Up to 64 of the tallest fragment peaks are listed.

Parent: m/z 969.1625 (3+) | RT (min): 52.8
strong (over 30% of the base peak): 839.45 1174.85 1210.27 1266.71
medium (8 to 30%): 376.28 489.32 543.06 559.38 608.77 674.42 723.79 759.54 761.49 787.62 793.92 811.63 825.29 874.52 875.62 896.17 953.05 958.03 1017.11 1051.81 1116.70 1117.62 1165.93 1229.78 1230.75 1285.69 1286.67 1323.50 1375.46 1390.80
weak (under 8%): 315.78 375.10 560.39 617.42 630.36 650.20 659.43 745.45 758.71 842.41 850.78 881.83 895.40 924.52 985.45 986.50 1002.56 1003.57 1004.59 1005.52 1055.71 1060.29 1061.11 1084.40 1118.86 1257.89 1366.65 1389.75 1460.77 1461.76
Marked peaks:
m/z 375.10: y3 +LSR
m/z 559.38: y5 +AL
m/z 674.42: y6 +D
m/z 787.62: y7 +L
m/z 874.52: y8 +S
m/z 1002.56: y9 +Q
m/z 1116.70: y10 +N
m/z 1229.78: y11 +L
m/z 1389.75: y12 +C[+57.0215]
m/z 1460.77: y13 +A
m/z 630.36: b3 +[+229.1629]-RED
m/z 315.78: b3++
m/z 842.41: b5 +IV
m/z 543.06: b7++ +NQ
m/z 608.77: b8++ +M
m/z 723.79: b10++ +TE
m/z 895.40: b13++ +AC[+57.0215]L
m/z 1060.29: b16++ +NQS
m/z 560.39: y5 iso1
m/z 1230.75: y11 iso1
m/z 1461.76: y13 iso1
Putative IDs: {"[+229.1629]-REDIVNQMTEAC[+57.0215]LNQSLDALLSR": 0.99}
PTMs: a TMT 6/10/11-plex tag on the N-terminus and carbamidomethylation on C12
Chemical formula: C117[13C]4H206N35[15N]O42S2
Monoisotopic mass: 2904.4636 Da
Mass error: +0.7 ppm
Cleavages seen: 14 of 22
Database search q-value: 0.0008
Organism: Homo sapiens
Order not fixed by the main ion series: R1-D3, I4-V5, N6-Q7, T9-E10, A19-L20, L21-R23

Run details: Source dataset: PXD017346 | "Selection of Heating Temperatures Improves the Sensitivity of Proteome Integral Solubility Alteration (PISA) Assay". Species of origin: Homo sapiens. The sample: material: cell line lysate. Protein cleavage by trypsin. Recorded with CID fragmentation (instrument: Orbitrap Fusion). MS2 resolution: low (0.5 m/z tolerance).